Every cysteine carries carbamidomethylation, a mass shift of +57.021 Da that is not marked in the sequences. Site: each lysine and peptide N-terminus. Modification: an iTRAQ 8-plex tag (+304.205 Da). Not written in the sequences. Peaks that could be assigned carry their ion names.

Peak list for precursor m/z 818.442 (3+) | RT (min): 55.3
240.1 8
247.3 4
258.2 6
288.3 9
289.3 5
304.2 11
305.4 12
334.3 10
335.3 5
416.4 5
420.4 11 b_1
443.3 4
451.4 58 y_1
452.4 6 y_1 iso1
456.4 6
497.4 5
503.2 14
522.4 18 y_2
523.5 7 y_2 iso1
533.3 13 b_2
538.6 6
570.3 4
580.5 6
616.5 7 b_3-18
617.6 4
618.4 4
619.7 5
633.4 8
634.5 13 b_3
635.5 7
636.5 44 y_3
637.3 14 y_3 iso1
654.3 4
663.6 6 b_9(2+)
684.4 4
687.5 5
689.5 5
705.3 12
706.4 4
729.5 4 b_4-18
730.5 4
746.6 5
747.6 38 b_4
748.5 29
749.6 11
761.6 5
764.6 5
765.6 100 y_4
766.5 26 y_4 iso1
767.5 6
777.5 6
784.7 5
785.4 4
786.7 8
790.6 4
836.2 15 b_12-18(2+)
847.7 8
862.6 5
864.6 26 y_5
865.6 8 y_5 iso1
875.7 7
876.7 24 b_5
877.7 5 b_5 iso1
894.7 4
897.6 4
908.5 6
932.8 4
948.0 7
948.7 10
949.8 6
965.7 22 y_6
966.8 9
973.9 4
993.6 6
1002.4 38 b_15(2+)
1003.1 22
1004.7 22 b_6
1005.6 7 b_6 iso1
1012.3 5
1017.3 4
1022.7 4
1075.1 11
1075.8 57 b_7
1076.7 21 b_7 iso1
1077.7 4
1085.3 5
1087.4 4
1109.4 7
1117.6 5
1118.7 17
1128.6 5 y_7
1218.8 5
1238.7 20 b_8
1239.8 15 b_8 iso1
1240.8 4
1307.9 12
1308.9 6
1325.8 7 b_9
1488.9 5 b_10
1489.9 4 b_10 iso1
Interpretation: DLTLEQAYSYTVENAK 90%
Chemical formula: C95[13C]14H173N25[15N]2O36
Calculated mass: 2452.2947 Da
Matched intensity: 58%
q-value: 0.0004
Measured neutral mass: 2452.304 Da
Order not shown by the fragments: none

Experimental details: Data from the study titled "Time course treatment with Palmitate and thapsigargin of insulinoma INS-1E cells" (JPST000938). This sample is of Rattus rattus origin. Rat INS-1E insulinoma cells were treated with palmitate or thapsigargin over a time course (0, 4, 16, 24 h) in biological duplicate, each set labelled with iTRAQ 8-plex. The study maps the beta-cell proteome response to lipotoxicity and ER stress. The sample: material: INS-1E insulinoma cells; strain: INS-1E. Enzyme: trypsin. Mass spectrometer LTQ Orbitrap Velos, fragmentation CID. MS2 resolution: low (0.5 m/z tolerance).